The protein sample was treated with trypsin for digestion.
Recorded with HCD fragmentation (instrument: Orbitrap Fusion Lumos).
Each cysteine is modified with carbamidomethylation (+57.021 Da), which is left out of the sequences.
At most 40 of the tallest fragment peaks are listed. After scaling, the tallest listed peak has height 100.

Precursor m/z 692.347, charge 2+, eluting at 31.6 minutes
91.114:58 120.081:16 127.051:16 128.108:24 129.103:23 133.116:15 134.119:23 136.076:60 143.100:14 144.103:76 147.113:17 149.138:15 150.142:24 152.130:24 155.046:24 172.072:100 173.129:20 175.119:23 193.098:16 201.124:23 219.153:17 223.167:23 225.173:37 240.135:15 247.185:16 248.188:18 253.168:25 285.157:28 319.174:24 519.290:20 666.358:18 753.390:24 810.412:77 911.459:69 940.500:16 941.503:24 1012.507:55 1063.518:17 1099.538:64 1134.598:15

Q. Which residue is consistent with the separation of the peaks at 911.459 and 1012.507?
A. The separation is 101.048, consistent with threonine (T) at residue mass 101.048.

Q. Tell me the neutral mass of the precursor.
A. The calculation (m/z − 1.00728) × 2 returns 1382.679 Da.

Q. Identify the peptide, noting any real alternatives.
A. GNLSTTGSFSISGR
Confidence: 0.99

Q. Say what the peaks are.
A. y1 at 175.12, y3 at 319.17, y5 at 519.29, y6 at 666.36, y7 at 753.39, y8 at 810.41, y9 at 911.46, y10 at 1012.51, y11 at 1099.54, b2 at 172.07, b3 at 285.16, b2-NH3 at 155.05, int LS-CO at 173.13, int LS at 201.12, immonium F at 120.08

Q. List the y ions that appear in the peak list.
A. y1, y3, y5, y6, y7, y8, y9, y10 and y11.

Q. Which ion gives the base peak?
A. The m/z 172.072 peak is b2, meaning the first 2 residues (GN), charge 1+.

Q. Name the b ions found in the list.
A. b2 and b3.

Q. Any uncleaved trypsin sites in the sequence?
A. Count: 0.